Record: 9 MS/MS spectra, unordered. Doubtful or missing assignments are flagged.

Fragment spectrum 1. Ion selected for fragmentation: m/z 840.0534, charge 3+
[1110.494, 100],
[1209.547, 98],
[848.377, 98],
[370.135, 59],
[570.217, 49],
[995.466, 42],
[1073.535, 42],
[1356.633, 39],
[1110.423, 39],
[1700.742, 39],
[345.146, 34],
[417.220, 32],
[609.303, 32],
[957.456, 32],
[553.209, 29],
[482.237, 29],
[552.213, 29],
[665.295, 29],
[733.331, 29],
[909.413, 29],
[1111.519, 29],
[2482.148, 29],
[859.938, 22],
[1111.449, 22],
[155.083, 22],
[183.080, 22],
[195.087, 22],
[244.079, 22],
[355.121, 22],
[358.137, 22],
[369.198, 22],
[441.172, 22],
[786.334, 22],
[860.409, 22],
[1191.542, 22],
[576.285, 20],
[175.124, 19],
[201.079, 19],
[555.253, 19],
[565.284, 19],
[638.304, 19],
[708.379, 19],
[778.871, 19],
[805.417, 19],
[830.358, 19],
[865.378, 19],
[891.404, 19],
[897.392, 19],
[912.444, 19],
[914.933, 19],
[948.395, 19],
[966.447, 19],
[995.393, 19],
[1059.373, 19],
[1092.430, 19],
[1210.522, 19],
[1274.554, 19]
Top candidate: EAGDNTIVFTNFVDFDSSW[Trp->Kynurenin]GHR (confidence 0.40); else another sequence or form (confidence 0.60)
Peaks accounted for: 183.080: b2-H2O, 355.121: b4-H2O, 358.137: internal AGDN, 369.198: y3, 570.217: b6-H2O, 733.331: y6, 786.334: y13(2+), 830.358: y7-H2O, 848.377: y7, 909.413: y15(2+), 957.456: y16-NH3(2+), 1092.430: y9-H2O, 1209.547: y10, 1700.742: y14-H2O

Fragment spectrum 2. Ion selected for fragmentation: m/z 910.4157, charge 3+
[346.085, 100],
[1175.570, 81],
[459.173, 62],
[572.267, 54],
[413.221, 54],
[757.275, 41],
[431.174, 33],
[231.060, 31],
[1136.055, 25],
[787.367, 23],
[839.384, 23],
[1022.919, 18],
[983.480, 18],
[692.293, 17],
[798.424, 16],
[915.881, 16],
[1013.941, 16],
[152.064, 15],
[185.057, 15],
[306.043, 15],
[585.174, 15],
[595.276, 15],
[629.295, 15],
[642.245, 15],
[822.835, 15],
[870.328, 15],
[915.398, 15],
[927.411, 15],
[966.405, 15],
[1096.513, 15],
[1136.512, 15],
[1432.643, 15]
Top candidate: DDDILILTADHGC[Carbamidomethyl]DPTW[Trp->Kynurenin]TGTDHTR (confidence 0.35); else another sequence or form (confidence 0.65)
Peaks accounted for: 231.060: b2, 346.085: b3, 413.221: y3, 431.174: a4, 459.173: b4, 572.267: b5, 629.295: y5, 787.367: y7, 798.424: b7, 822.835: y14(2+), 915.881: y16(2+), 966.405: y17(2+), 1013.941: y18-H2O(2+)

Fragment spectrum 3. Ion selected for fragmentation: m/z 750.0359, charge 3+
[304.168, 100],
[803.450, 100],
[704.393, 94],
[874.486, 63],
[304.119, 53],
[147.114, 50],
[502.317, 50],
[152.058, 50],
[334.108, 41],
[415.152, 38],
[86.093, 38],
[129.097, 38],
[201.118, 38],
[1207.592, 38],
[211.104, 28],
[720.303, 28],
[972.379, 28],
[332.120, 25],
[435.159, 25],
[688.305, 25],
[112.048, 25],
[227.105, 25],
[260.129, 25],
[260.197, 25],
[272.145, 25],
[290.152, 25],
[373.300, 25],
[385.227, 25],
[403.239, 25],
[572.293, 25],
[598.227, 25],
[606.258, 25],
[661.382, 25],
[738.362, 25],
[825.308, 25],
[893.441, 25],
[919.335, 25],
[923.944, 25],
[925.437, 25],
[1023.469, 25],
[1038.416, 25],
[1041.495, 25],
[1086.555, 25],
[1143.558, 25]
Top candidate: LW[Trp->Kynurenin]VASTDYTGEM[Oxidation]AVSDEILK (confidence 0.40); else another sequence or form (confidence 0.60)
Peaks accounted for: 147.114: y1, 260.197: y2, 304.168: b2, 334.108: internal GEM[Oxidation], 385.227: b3-H2O, 403.239: b3, 435.159: internal TGEM[Oxidation], 502.317: y4, 704.393: y6, 803.450: y7, 874.486: y8, 1023.469: b9-H2O, 1041.495: b9, 1207.592: y11

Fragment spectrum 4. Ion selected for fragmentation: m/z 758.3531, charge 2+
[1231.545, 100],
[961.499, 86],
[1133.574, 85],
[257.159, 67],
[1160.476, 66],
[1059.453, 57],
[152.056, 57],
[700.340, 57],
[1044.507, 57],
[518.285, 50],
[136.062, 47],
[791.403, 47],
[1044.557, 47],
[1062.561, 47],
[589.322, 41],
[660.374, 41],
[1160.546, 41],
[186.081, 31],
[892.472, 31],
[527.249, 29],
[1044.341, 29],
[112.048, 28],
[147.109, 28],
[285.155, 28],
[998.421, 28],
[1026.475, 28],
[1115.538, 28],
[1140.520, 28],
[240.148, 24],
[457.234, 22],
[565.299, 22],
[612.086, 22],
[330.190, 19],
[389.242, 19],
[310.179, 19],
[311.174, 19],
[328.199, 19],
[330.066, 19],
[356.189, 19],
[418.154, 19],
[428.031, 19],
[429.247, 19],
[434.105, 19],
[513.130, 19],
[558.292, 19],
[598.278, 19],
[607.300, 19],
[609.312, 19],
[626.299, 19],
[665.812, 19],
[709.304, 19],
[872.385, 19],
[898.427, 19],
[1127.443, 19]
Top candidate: GGAVATS[Phospho]TMAAEEIK (confidence 0.85); else GGAVATST[Phospho]MAAEEIK (confidence 0.05); else GGAVAT[Phospho]STMAAEEIK (confidence 0.05)
These differ only in where the modification sits.
Precursor mass error: +15.1 ppm; Protein's organism: Escherichia coli; Peptide ends: one end was not made by the enzyme; Order not fixed by the main ion series: G1-A3, S7-T8, M9-A10, E13-K15
Peaks accounted for for the first candidate: 285.155: b4, 328.199: a5, 356.189: b5, 389.242: y3, 429.247: a6, 457.234: b6, 518.285: y4, 589.322: y5, 665.812: y12(2+), 791.403: y7, 998.421: b11, 1059.453: y9, 1127.443: b12, 1133.574: y11-H3PO4, 1160.476: y10, 1231.545: y11

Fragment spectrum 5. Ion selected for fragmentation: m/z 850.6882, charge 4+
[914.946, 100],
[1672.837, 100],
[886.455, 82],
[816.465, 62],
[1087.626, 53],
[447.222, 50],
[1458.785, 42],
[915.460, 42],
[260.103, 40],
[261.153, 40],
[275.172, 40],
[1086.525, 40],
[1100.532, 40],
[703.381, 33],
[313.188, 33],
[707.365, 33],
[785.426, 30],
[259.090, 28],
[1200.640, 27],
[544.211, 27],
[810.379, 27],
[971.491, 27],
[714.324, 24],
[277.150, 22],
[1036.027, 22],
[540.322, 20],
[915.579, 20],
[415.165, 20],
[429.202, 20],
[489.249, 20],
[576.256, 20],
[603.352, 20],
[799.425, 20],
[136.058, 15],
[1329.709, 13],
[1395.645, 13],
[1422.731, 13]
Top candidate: IAQVQYLVDGLEEIGVVC[Carbamidomethyl]QQAGGH[Carbamidomethyl]AAFVDAGK (confidence 0.25); else IAQVQYLVDGLEEIGVVC[Carbamidomethyl]QQAGGHAAFVD[Carbamidomethyl]AGK (confidence 0.15); else another sequence or form (confidence 0.60)
These differ only in where the modification sits.
Peaks accounted for for the first candidate: 275.172: y3, 313.188: b3, 429.202: internal GLEE, 540.322: b5, 703.381: b6, 707.365: y7, 799.425: b7-NH3, 816.465: b7, 914.946: y18(2+), 971.491: y19(2+), 1086.525: y11, 1100.532: y21(2+), 1329.709: b12

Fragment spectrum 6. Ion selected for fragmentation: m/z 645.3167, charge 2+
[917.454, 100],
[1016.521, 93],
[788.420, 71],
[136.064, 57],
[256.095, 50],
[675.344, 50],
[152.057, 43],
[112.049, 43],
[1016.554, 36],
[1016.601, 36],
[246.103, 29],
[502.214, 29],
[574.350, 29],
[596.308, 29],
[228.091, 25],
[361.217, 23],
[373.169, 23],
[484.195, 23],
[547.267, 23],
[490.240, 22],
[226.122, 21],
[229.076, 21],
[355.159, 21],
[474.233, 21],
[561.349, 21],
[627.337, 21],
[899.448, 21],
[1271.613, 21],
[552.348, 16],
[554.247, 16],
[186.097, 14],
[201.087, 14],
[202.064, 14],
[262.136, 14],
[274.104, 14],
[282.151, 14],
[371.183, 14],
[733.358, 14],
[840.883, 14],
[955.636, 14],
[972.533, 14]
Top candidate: [Carbamidomethyl]-DTVEIQGEVDK (confidence 0.65); else another sequence or form (confidence 0.35)
Peaks accounted for: 256.095: b2-H2O, 262.136: y2, 274.104: b2, 355.159: b3-H2O, 373.169: b3, 484.195: b4-H2O, 502.214: b4, 547.267: y5, 675.344: y6, 788.420: y7, 899.448: y8-H2O, 917.454: y8, 1016.521: y9

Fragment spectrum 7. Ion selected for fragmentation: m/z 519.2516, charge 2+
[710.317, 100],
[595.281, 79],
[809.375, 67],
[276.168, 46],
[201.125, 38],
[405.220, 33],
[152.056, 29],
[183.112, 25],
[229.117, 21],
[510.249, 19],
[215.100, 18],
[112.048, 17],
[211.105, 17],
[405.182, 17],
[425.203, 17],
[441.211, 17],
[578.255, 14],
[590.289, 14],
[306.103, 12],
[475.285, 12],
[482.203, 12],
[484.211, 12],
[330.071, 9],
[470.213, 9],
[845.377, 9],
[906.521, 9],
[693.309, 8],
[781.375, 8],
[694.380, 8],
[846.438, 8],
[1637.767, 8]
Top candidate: EVVDW[Trp->Kynurenin]ETR (confidence 0.90)
Precursor mass error: +5.9 ppm; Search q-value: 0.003; Protein's organism: Escherichia coli; Order not fixed by the main ion series: E1-V2, V3-D4, W5-E6, T7-R8
Peaks accounted for: 201.125: a2, 211.105: b2-H2O, 215.100: internal VD, 229.117: b2, 276.168: y2, 425.203: b4-H2O, 578.255: y4-NH3, 595.281: y4, 809.375: y6

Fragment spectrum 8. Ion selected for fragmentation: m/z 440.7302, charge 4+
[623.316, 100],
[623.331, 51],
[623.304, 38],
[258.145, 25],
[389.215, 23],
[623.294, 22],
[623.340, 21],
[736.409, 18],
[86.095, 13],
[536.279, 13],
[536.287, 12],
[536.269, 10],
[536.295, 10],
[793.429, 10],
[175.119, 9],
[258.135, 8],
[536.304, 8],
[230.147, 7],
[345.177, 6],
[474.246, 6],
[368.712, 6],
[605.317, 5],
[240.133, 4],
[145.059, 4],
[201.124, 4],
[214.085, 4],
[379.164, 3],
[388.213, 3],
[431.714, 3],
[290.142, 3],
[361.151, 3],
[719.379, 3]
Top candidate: M[Oxidation]TN[Deamidated]LFVRSGISFVDR with an M+1 precursor (confidence 0.65); else M[Oxidation]TNLFVRSGISFVDR with an M+2 precursor (confidence 0.25)
Either deamidation, or the instrument picked a heavier isotope.
Protein's organism: Escherichia coli
Peaks accounted for for the first candidate: 86.095: imm. L/I, 175.119: y1, 201.124: internal IS, 240.133: internal SGI-H2O, 258.145: internal SGI, 290.142: y2, 345.177: internal SGIS, 388.213: y7-H2O(2+), 389.215: y3, 431.714: b7-NH3(2+), 536.279: y4, 623.316: y5, 719.379: y6-NH3, 736.409: y6, 793.429: y7

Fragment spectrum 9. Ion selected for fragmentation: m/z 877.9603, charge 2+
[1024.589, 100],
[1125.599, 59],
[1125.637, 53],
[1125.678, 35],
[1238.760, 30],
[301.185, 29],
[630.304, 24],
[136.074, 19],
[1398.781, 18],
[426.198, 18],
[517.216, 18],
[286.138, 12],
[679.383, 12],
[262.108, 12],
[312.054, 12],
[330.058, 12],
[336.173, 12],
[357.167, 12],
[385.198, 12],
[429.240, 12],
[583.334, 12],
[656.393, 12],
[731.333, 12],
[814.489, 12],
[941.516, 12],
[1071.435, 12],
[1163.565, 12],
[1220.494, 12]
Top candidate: N[Deamidated]GLAC[Carbamidomethyl]ITPISALNQPGK (confidence 0.80); else another sequence or form (confidence 0.20)
Peaks accounted for: 286.138: b3, 301.185: y3, 429.240: y4, 517.216: b5, 731.333: b7, 1024.589: y10, 1125.637: y11

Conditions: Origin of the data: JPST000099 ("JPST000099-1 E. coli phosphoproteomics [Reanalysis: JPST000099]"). Taxonomy: Escherichia coli. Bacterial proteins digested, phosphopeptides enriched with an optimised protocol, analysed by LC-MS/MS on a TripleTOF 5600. Cleavage enzyme: trypsin. Acquisition instrument: TripleTOF 5600.